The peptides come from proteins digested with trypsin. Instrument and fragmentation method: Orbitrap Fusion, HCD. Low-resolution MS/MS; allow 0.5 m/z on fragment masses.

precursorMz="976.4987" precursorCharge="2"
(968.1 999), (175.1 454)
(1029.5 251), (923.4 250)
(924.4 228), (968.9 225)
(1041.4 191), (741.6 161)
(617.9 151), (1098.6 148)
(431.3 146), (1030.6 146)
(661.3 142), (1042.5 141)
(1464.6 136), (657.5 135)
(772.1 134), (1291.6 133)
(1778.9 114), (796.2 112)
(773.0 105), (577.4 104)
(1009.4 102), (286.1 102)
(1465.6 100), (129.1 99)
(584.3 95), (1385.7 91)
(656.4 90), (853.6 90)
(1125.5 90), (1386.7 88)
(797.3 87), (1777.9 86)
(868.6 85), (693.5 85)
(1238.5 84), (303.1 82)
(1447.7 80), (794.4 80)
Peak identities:
y_2 +KR: 303.1
y_3 +Q: 431.3
y_6 +YAE: 794.4
y_7 +E: 923.4
y_9 +SD: 1125.5
y_10 +L: 1238.5
y_12 +LL: 1464.6
b_9: 1029.5
b_11++ +EY: 661.3
b_15: 1777.9
y_2-NH3: 286.1
y_12-NH3: 1447.7
b_5-NH3: 584.3
y_1 or a_2: 175.1
b_9 isotope: 1030.6
y_12 isotope: 1465.6
b_15 isotope: 1778.9
Candidate sequences: {"AMRELLLSDEYAEQKR": "99%"}
Modified residues: none; Chemical formula: C83H138N24O28S; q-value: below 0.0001; Order not shown by the fragments: A1-E4, S8-D9, A12-E13